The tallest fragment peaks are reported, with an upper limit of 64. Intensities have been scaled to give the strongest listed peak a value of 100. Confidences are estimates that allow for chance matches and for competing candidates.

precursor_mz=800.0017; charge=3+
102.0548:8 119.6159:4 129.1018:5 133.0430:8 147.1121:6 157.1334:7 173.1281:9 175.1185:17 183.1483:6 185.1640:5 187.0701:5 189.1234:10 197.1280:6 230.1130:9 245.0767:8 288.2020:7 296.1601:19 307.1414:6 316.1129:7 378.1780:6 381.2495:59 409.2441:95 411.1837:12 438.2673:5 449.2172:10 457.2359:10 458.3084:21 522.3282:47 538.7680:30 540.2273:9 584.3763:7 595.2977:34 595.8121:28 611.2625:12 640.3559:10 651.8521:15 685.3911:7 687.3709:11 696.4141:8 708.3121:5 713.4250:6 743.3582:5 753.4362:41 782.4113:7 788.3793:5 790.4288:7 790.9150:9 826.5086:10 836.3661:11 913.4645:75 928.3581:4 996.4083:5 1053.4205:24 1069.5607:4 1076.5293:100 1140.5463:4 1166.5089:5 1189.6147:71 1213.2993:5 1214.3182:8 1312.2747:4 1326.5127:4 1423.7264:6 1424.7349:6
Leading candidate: PIADEAMDAASC[Carbamidomethyl]IGC[Carbamidomethyl]GAC[Carbamidomethyl]VAAC[Carbamidomethyl]K
Certainty: low
Also possible: PIADEAM[Oxidation]DAAAC[Carbamidomethyl]IGC[Carbamidomethyl]GAC[Carbamidomethyl]VAAC[Carbamidomethyl]K, low
Precursor neutral mass: 2396.983 Da
Assignments (top candidate):
102.05,imm(E)
129.10,y1-H2O
133.04,imm(C(cam))
147.11,y1
183.15,a2
307.14,y2
378.18,y3
449.22,y4
708.31,y6
836.37,y8
928.36,y18-NH3 2+
996.41,y9
1053.42,y10
1166.51,y11

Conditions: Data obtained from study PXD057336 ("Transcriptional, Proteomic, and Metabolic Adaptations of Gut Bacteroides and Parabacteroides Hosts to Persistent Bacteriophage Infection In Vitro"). For digestion, trypsin was used. Precursors were fragmented using HCD; instrument: Orbitrap Exploris 480.